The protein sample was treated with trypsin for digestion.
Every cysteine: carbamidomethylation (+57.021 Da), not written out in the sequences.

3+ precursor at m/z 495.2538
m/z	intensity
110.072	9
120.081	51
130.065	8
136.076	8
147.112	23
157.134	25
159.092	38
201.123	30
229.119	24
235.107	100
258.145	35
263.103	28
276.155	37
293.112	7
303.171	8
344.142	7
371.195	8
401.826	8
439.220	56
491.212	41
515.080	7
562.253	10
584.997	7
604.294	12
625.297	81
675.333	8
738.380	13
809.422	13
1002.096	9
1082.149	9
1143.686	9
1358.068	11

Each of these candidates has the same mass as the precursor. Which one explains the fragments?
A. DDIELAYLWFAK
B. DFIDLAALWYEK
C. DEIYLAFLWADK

B.

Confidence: 99%
Assigned peaks: 235.11 is a2 | 625.30 is y4 | 439.22 is y3 | 120.08 is F immonium | 491.21 is b4 | 159.09 is W immonium | 276.16 is y2 | 258.15 is y2-18 | 201.12 is internal ID-28 | 263.10 is b2 | 229.12 is internal ID | 147.11 is y1 | 738.38 is y5 | 809.42 is y6 | 604.29 is b5 | 675.33 is b6 | 136.08 is Y immonium | 371.20 is internal DLAA | 293.11 is internal YE